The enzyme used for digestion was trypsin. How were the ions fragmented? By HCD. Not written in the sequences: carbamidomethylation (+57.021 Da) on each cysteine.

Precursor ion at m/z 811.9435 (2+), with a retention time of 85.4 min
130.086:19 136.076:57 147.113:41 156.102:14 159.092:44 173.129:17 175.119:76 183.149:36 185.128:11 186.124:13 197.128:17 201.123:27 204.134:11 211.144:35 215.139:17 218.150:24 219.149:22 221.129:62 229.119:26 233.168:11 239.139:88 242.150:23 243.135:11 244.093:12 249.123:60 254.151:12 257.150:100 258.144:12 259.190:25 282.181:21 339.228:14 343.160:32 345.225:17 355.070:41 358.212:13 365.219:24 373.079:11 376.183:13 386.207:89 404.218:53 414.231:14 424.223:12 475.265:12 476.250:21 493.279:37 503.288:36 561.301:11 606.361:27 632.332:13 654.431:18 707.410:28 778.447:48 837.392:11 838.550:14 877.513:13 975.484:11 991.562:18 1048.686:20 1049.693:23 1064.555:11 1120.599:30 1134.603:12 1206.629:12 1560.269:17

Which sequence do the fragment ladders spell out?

The uncharged mass of the precursor at m/z 811.9435 (2+) is 1621.872 Da.

y series, C-terminal end first, starting from the mass of water plus a proton (19.018):
y1 147.113: +128.095 = K
y2 218.150: +71.037 = A
y3 365.219: +147.069 = F
y4 493.279: +128.060 = Q
y5 606.361: +113.082 = L/I
y6 707.410: +101.049 = T
y7 778.447: +71.037 = A
y8 877.513: +99.066 = V
y9 991.562: +114.049 = N
y10 1120.599: +129.037 = E
Interval from the last y ion to the full peptide (MH+): 502.28 = unidentified residues

Series: b; read from: N-terminus; start: a proton (1.007):
b1 156.102: +155.095 = L/I with the terminal +42.01
b2 257.150: +101.048 = T
b3 404.218: +147.068 = F
b4 503.288: +99.070 = V
b5 632.332: +129.044 = E

The matched peptide reads [+42.0106]-ITFVENVATLQFAK and has a calculated mass of 1621.872 Da. The ladders do not distinguish L from I.

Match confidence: 99%
What each peak is: b2 at 257.150 | b3-H2O at 386.207 | b2-H2O at 239.139 | int. TF-CO at 221.129 | int. TF at 249.123 | b3 at 404.218 | y7 at 778.447 | y1 at 147.113 | y4 at 493.279 | b4 at 503.288 | int. VEN at 343.160 | y10 at 1120.599 | y6 at 707.410 | y2-NH3 at 201.123 | y5 at 606.361 | int. VE at 229.119 | y2 at 218.150 | y3 at 365.219 | int. LQ at 242.150 | y4-NH3 at 476.250 | y1-NH3 at 130.086 | y9 at 991.562 | int. TL at 215.139 | int. TL-H2O at 197.128 | b1 at 156.102 | y8 at 877.513 | b5 at 632.332 | y4-H2O at 475.265 | int. EN at 244.093